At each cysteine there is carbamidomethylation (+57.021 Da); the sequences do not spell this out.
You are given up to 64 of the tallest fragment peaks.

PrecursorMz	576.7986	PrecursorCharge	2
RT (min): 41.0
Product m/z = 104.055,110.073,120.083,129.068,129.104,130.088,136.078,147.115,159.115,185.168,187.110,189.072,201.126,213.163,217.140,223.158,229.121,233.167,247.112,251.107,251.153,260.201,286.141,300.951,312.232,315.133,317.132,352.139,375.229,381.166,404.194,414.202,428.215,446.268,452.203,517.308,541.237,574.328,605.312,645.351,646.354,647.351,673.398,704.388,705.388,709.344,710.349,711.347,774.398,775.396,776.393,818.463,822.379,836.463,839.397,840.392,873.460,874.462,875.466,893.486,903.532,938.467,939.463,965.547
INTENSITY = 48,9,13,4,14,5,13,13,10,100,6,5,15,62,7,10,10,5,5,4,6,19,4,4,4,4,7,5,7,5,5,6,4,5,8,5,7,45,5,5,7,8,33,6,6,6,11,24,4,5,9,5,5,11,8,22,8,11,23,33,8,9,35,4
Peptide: AGMGYVGAADLK, 0.99
Modifications: none
Elemental formula: C50H81N13O16S
Calculated monoisotopic mass: 1151.5645 Da
Precursor mass error: +15.7 ppm
Backbone bonds with an ion: 10 of 11
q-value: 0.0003
Peaks accounted for:
147.115  y1
260.201  y2
375.229  y3
446.268  y4
517.308  y5
574.328  y6
673.398  y7
836.463  y8
893.486  y9
129.068  b2
317.132  b4
129.104  y1-H2O
130.088  y1-NH3
315.133  int GAAD
352.139  int MGY
104.055  immonium M
136.078  immonium Y

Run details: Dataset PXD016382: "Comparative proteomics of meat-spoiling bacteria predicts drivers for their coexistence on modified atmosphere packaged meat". Sample details: material: bacterial cells; medium: meat simulation medium; time: exponential growth phase. Protein digestion was performed with trypsin. The mass spectrometer used was Q Exactive HF-X, with HCD as the fragmentation method.